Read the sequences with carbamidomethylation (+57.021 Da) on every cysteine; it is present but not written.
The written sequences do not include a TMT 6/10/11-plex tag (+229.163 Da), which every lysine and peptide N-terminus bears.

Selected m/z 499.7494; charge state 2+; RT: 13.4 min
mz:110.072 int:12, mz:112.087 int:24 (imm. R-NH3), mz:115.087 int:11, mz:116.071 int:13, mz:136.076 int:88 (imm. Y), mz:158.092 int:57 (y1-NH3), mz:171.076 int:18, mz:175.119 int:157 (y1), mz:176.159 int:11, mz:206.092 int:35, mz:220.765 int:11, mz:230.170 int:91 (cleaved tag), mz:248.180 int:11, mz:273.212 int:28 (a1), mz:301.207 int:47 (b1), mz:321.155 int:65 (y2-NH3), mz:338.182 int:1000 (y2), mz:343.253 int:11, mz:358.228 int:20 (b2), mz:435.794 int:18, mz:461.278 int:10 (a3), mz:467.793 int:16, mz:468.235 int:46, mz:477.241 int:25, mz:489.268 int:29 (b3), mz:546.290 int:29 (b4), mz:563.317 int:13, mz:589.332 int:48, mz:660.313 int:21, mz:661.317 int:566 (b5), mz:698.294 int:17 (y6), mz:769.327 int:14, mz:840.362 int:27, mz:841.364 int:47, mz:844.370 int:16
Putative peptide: AGMGDYR
Confidence: high, 98%
Formula: C39[13C]4H68N11[15N]O13S; Theoretical neutral mass: 997.4854 Da; Bond coverage: 6 of 6; Order not fixed by the main ion series: none

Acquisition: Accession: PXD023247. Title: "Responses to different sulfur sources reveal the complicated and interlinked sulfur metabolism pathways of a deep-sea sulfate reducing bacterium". Derived from Oceanidesulfovibrio marinus. Sample conditions: run type: fraction series; strain: CS1; material: cells. Cleaved with trypsin. Fragmentation was carried out by HCD, with Q Exactive Plus as the instrument.